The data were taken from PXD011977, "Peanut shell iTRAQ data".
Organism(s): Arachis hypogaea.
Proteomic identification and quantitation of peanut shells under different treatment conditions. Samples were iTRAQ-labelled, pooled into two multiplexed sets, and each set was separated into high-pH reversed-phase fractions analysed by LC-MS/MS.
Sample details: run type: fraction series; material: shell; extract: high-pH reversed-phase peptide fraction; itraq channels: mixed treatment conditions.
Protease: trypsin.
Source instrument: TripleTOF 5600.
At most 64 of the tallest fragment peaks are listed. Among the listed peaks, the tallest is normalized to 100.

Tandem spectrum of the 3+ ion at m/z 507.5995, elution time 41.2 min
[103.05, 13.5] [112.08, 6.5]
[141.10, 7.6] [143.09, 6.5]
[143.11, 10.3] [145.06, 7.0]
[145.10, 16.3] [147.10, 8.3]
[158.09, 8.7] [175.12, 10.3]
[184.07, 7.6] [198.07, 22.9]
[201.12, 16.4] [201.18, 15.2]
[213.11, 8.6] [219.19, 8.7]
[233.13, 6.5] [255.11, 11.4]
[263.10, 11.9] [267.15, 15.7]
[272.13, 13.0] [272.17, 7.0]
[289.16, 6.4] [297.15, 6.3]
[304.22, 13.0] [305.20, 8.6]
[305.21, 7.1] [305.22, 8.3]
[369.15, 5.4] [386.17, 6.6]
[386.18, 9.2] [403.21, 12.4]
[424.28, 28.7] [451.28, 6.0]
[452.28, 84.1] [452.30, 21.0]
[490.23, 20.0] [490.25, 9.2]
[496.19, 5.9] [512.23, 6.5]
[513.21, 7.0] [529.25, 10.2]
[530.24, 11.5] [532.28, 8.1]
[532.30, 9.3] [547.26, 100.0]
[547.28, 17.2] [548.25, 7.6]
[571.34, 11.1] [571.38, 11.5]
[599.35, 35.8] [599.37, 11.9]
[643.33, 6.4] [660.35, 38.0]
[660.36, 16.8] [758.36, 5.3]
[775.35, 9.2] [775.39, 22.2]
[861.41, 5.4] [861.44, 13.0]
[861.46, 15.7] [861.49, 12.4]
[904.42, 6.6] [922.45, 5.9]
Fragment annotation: y2 +NR = 289.16, y3 +N = 403.21, y4 +S = 490.23, y5 +G = 547.26, y6 +L = 660.35, y8 +FD = 922.45, b1 +(+304.21)-F = 452.28, b2 +F = 599.35, b4 +FD = 861.44, y1-NH3 = 158.09, y2-NH3 = 272.13, y3-NH3 = 386.18, y5-H2O = 529.25, y5-NH3 = 530.24, y7-NH3 = 758.36, y8-H2O = 904.42, a1 = 424.28, a2 = 571.34, int(FD) = 263.10
ID: (+304.21)-FFFDLGSNNR (very strong)
Molecular formula: C63[13C]7H101N18[15N]O19; Mass error: +2.7 ppm; Backbone bonds with an ion: 7 of 9; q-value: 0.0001; Observed mass: 1519.777 Da; Residues the ladder does not order: F3-D4, N9-R10